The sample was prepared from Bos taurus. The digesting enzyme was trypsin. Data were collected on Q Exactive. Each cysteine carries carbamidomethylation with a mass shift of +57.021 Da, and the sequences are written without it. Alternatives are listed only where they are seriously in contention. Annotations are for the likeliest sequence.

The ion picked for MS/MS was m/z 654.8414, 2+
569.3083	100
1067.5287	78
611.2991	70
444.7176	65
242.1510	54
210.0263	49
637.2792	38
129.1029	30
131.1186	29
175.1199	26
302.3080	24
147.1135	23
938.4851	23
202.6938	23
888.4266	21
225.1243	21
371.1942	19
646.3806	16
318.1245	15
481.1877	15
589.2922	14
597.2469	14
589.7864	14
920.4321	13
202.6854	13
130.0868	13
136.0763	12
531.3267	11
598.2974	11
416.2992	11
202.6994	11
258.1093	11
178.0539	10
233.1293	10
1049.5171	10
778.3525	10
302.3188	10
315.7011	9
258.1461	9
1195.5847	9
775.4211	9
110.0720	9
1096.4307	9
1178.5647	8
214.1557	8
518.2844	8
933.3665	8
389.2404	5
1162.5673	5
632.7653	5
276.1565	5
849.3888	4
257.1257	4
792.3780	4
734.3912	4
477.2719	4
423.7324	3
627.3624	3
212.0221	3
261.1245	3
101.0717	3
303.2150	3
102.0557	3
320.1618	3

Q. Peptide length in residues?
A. Number of residues: 10.

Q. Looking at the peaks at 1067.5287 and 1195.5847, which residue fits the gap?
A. A difference of 128.0560 is observed; it matches glutamine (Q), residue mass 128.0586.

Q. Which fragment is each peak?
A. 101.0717 is immonium Q, 102.0557 is immonium E, 129.1029 is y(1)-18, 130.0868 is y(1)-17, 136.0763 is immonium Y, 147.1135 is y(1), 214.1557 is a(2), 225.1243 is b(2)-17, 242.1510 is b(2), 258.1461 is y(2)-18, 276.1565 is y(2), 371.1942 is b(3), 389.2404 is y(3), 518.2844 is y(4), 589.2922 is y(9)-18^2, 589.7864 is y(9)-17^2, 598.2974 is y(9)^2, 646.3806 is y(5), 775.4211 is y(6), 920.4321 is b(7), 938.4851 is y(7), 1049.5171 is y(8)-18, 1067.5287 is y(8), 1162.5673 is b(9), 1178.5647 is y(9)-17, 1195.5847 is y(9)

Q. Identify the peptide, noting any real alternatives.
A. IQEYEKELEK [very high, 99%]